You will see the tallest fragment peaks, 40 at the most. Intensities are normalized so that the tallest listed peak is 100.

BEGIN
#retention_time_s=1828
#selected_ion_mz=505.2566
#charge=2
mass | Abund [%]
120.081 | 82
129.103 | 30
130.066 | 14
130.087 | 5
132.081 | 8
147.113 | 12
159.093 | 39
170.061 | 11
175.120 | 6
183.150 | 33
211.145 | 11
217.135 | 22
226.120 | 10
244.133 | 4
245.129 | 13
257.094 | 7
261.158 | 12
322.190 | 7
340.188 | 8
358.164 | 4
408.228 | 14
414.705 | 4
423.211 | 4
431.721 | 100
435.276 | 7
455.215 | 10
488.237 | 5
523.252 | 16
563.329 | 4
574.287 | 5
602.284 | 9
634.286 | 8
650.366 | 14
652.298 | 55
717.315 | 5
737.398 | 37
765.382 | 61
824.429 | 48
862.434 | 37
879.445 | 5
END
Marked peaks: 147.113 y1 +K | 261.158 y2 +N | 408.228 y3 +F | 523.252 y4 +D | 652.298 y5 +E | 765.382 y6 +I | 862.434 y7 +P | 431.721 y7(2+) | 245.129 b2 +FP | 602.284 b5 +IED | 129.103 y1-H2O | 130.087 y1-NH3 | 244.133 y2-NH3 | 634.286 y5-H2O | 423.211 y7-NH3(2+) | 217.135 a2 | 574.287 a5 | 183.150 internal PI-CO | 211.145 internal PI | 340.188 internal PIE | 358.164 internal IED | 455.215 internal PIED | 120.081 Imm-F
Possible peptides:
  FPIEDFNK	99%
PTMs: none
Molecular formula: C48H68N10O14
Calculated mass: 1008.4916 Da
Matched intensity: 71%
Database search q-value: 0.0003
Protein match: DNA-directed RNA polymerase subunit beta (rpoB, A0A4P6HLU9)
Observed mass: 1008.499 Da
Cleavage: one end was not made by the enzyme
Stretches of unproven order: none

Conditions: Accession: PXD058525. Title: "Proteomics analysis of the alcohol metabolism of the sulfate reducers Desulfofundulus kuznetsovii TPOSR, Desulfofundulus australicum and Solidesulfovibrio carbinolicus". Experimental condition: material: cells; genotype: wild type; treatment: electron donor: ethanol; dose: 20 mM; medium: sulfate basal medium with cobalt and vitamin B12; time: mid-exponential phase. The sample was digested using trypsin. The measurements used Orbitrap Exploris 480 as the mass spectrometer and HCD for fragmentation.